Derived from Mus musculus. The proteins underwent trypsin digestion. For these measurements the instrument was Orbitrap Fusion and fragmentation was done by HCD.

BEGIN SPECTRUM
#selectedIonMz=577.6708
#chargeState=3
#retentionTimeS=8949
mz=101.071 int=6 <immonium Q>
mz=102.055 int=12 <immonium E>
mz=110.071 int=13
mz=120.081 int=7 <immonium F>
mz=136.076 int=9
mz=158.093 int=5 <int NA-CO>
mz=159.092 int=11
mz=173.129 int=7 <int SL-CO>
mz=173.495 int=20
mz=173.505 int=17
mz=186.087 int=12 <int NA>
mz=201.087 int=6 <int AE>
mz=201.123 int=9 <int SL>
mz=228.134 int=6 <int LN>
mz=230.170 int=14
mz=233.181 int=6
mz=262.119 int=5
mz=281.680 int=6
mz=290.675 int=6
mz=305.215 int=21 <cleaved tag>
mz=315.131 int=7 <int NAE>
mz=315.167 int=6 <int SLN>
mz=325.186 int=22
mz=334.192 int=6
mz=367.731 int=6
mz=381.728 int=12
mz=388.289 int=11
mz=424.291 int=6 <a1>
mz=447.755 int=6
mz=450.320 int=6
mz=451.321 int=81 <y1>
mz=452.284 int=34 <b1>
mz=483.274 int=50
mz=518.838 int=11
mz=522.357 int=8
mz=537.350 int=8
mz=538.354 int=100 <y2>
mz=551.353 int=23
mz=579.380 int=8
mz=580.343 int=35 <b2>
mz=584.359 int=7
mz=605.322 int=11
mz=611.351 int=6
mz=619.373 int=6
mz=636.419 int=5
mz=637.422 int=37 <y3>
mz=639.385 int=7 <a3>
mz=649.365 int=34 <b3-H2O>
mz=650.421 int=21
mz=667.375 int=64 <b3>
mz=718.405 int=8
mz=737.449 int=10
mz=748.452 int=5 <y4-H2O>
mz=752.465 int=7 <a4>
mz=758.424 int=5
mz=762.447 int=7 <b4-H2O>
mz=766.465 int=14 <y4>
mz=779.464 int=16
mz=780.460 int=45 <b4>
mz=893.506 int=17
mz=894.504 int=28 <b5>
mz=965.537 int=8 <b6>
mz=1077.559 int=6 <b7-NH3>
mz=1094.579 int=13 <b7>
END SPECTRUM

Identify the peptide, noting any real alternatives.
{"[+304.2071]-FQSLNAEVSK[+304.2071]": "firm"}

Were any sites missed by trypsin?
Missed sites: 0.

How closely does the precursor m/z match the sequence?
The error is +2.6 ppm, given a calculated m/z of 577.6693.

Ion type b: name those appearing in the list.
b1, b2, b3, b4, b5, b6 and b7.

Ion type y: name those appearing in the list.
y1, y2, y3 and y4.